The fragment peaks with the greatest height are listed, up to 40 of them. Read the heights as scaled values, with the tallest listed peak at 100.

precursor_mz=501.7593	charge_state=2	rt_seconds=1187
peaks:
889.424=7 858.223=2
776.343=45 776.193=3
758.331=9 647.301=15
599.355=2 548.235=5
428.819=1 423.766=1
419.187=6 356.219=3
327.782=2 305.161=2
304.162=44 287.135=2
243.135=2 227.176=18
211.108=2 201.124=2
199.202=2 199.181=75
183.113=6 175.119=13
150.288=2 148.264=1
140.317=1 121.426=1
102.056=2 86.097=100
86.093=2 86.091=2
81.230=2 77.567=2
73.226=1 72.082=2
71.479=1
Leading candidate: LLEM(+15.99)PPMR [0.50] or LLEMPPM(+15.99)R [0.45]
The peaks do not settle the modification site.
Protein's organism: Sordaria macrospora
Marked peaks, taking the likeliest candidate: immonium L/I 86.097, immonium E 102.056, y1 175.119, a2 199.181, b2 227.176, internal LE 243.135, b3 356.219, y5 647.301, y6-H2O 758.331, y6 776.343, y7 889.424

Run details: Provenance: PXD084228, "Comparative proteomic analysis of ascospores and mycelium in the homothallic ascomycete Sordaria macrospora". Source species: Sordaria macrospora. The sample: genotype: wild type; medium: SWG medium. Digestion of the proteins employed trypsin. MS2 spectra: HCD, acquired on Q Exactive HF.